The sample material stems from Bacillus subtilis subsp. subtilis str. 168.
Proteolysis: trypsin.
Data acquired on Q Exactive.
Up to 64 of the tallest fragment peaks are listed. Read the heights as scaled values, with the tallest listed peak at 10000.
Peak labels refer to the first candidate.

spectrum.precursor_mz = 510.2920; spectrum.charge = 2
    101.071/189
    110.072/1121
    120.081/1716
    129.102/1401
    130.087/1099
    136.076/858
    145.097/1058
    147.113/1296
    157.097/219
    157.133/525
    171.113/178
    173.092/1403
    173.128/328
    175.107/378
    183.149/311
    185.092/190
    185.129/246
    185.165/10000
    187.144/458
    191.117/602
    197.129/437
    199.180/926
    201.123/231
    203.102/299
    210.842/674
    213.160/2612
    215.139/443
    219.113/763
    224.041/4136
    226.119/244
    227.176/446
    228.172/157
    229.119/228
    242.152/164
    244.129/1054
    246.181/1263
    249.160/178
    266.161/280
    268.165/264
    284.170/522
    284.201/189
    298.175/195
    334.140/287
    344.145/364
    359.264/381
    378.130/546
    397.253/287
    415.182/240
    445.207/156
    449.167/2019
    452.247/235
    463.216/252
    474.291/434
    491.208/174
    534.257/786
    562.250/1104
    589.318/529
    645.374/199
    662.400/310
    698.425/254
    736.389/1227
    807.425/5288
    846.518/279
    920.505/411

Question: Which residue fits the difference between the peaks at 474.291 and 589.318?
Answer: Measured gap 115.027 versus residue mass 115.027: a match to asparagine (N) with deamidation.

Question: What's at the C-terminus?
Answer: It is lysine (K).

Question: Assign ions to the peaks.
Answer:
- 120.08: F immonium
- 129.10: y1-H2O
- 130.09: y1-NH3
- 147.11: y1
- 157.13: IA-CO internal
- 185.13: IA internal
- 185.17: a2
- 191.12: AF-CO internal
- 201.12: DI-CO internal
- 213.16: b2
- 219.11: AF internal
- 228.17: y2-H2O
- 229.12: DI internal
- 246.18: y2
- 334.14: AFN(deam) internal
- 344.15: N(deam)DI internal
- 359.26: y3
- 378.13: FN(deam)D internal
- 449.17: AFN(deam)D internal
- 452.25: y8-NH3^2
- 474.29: y4
- 589.32: y5
- 736.39: y6
- 807.43: y7
- 920.51: y8

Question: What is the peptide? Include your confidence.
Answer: {"VIAFN(deam)DIVK": "high"}